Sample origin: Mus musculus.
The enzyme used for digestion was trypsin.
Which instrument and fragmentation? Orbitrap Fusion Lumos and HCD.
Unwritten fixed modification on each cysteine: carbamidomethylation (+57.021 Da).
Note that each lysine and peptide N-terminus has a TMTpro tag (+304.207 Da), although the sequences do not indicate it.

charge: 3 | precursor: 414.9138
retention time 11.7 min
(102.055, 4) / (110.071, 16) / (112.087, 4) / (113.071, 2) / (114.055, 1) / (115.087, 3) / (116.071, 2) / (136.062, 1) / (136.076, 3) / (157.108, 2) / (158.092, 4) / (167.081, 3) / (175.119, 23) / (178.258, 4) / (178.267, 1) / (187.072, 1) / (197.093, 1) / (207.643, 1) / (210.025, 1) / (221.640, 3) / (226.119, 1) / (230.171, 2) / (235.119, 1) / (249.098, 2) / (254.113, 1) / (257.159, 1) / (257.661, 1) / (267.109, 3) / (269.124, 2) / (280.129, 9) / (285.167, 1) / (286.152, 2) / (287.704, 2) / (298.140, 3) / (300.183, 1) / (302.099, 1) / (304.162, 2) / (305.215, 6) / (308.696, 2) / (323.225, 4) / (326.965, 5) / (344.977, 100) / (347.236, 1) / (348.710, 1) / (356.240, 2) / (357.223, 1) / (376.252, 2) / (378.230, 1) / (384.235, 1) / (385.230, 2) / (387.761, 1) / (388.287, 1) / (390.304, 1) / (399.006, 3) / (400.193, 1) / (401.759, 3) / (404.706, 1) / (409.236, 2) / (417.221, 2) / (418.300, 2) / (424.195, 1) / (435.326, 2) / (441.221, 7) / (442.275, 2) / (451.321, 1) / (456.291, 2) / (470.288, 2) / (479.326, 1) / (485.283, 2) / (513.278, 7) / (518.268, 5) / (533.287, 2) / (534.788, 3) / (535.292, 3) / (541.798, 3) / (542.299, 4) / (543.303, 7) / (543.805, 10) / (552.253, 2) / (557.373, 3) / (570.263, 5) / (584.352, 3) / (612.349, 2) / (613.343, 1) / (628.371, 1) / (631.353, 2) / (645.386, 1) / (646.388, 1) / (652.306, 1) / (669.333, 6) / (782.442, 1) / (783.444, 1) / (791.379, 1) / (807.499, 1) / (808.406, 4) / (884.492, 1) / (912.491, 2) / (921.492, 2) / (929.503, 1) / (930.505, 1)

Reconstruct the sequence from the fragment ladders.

For precursor m/z 414.9138 and charge 3+: neutral mass 1241.720 Da.

y-ion ladder, read starting at the C-terminus, from H2O plus a proton (19.018):
y1 175.119: +156.101 = R
y2 304.162: +129.043 = E
y3 441.221: +137.059 = H
y4 570.263: +129.042 = E
y5 669.333: +99.070 = V
Remaining mass between the last y ion and MH+: 573.39 = a mass that would fit L/I + R, after taking off the terminal +304.21

So far the sequence reads [573.39]VEHER, with masses in place of the unread parts.

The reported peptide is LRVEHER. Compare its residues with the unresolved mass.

Gap 573.39 -> [+304.2071]-LR (573.392)
Calculated mass 1241.717 Da; observed 1241.720 Da.

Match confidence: almost certain
Fragment ions: 175.119: y1; 304.162: y2; 441.221: y3; 570.263: y4; 669.333: y5; 418.300: b1; 287.704: b2++; 401.759: b4++; 470.288: b5++; 157.108: y1-H2O; 158.092: y1-NH3; 286.152: y2-H2O; 424.195: y3-NH3; 552.253: y4-H2O; 652.306: y5-NH3; 808.406: y6-NH3; 404.706: y6-NH3++; 557.373: b2-NH3; 390.304: a1; 409.236: p-NH3+++; 102.055: imm. E; 110.071: imm. H; 112.087: imm. R-NH3; 305.215: cleaved tag